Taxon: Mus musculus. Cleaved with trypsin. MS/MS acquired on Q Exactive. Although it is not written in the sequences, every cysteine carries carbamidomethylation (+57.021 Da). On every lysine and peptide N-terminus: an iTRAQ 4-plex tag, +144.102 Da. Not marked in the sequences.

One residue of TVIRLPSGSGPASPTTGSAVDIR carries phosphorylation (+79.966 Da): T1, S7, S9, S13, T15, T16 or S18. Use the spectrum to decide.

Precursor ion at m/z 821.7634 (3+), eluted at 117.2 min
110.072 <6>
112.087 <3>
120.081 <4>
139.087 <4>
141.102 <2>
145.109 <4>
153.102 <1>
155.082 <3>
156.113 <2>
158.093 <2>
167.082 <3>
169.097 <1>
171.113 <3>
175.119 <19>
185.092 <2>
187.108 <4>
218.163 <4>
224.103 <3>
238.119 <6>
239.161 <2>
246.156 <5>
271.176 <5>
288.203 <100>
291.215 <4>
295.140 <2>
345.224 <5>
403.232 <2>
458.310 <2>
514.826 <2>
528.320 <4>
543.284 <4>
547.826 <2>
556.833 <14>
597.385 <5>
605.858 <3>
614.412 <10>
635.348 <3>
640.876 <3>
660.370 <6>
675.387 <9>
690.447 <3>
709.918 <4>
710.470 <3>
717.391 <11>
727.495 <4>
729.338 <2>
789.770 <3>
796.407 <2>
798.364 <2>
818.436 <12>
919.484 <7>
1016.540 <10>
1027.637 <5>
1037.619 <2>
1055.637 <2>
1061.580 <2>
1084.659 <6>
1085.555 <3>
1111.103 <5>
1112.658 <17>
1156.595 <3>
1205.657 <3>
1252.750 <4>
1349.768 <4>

The residue carrying it is S13: TVIRLPSGSGPAS(ph)PTTGSAVDIR. The fragment evidence, y9 at 919.484 and y10 at 1016.540, agrees with S13 but not with T15. y8 at 818.436, y9 at 919.484 and y10 at 1016.540 can be explained by S13 but not by T16. S13 accounts for b9(2+) at 528.320, b10(2+) at 556.833 and b10 at 1112.658, which S9 cannot do.

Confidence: 99%
What each peak is: 288.203 = y2 | 175.119 = y1 | 1112.658 = b10 | 556.833 = b10(2+) | 818.436 = y8 | 717.391 = y7 | 614.412 = b4 | 1016.540 = y10 | 675.387 = b13-98(2+) | 919.484 = y9 | 1084.659 = a10 | 660.370 = y6 | 271.176 = y2-17 | 246.156 = b1 | 1027.637 = a9 | 345.224 = b2 | 597.385 = b4-17 | 543.284 = y11-98(2+) | 1349.768 = b13-98 | 145.109 = cleaved tag | 528.320 = b9(2+) | 727.495 = b5 | 218.163 = a1 | 171.113 = internal AV | 1156.595 = y12-98 | 112.087 = imm R-17 | 167.082 = internal PS-18 | 155.082 = internal GP | 640.876 = b12(2+) | 710.470 = b5-17 | 1085.555 = y11-98 | 1055.637 = b9 | 141.102 = internal PA-28 | 158.093 = y1-17 | 458.310 = b3 | 185.092 = internal PS | 1037.619 = b9-18 | 547.826 = b10-18(2+) | 403.232 = y3 | 169.097 = internal PA